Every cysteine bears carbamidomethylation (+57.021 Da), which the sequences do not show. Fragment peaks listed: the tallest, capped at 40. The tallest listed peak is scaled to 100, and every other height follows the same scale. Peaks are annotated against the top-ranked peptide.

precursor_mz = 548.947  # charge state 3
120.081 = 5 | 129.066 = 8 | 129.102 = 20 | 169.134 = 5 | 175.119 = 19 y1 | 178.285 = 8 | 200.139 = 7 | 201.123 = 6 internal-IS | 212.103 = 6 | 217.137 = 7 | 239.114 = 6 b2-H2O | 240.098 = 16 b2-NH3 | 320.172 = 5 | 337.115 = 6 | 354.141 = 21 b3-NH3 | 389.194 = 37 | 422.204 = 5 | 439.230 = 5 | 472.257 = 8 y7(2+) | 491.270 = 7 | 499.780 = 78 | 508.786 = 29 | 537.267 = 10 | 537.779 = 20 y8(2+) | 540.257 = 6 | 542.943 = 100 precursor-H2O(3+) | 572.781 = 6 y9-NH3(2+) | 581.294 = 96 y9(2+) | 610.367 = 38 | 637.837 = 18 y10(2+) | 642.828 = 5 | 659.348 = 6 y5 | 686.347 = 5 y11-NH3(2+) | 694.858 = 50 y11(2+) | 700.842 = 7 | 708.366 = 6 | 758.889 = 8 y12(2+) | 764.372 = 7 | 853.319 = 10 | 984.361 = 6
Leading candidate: QQNISMQRQENLR (almost certain, 99%)
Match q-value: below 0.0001
Protein match: Pericentriolar material 1 protein (Pcm1, Q9R0L6)
Precursor neutral mass: 1643.819 Da

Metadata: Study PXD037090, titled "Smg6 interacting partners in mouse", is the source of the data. Source organism: Mus musculus. Recorded for this sample: material: chromatoid body from testis; genotype: Smg6 germ-cell conditional knockout (Ngn3-Cre); extract: DDX4 immunoprecipitation (chromatoid body isolation). The sample was digested using trypsin. The instrument was LTQ Orbitrap Elite, and the fragmentation method was HCD.